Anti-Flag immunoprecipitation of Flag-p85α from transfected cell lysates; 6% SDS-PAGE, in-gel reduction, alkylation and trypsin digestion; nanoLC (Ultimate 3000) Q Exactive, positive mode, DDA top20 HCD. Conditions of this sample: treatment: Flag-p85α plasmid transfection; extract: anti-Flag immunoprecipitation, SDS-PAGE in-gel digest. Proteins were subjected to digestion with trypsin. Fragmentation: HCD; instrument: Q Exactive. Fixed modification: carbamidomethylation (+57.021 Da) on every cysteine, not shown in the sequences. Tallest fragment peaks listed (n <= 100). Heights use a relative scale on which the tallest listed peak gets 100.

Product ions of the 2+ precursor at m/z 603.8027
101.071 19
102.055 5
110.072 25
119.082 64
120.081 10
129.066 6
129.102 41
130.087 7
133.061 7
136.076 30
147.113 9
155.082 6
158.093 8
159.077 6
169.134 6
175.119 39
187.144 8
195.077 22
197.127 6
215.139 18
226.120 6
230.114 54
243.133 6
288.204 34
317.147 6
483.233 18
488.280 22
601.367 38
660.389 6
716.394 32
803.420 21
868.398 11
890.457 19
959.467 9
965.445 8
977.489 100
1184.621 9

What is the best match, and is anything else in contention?
TQSSSN(deam)LAELR (99%)

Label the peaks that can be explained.
977.489: y(9) | 230.114: b(2) | 175.119: y(1) | 601.367: y(5) | 288.204: y(2) | 716.394: y(6) | 488.280: y(4) | 803.420: y(7) | 890.457: y(8) | 101.071: Imm-Q | 215.139: int EL-CO | 158.093: y(1)-NH3 | 317.147: b(3) | 243.133: int EL | 102.055: Imm-E

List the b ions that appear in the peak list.
b2 and b3.

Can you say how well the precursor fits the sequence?
The mass error is +1.7 ppm, as the calculated m/z is 603.8017.

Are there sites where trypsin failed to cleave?
It has none.

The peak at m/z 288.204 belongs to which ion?
m/z 288.204 is assigned as y(2), that is, the last 2 residues (LR), charge 1+.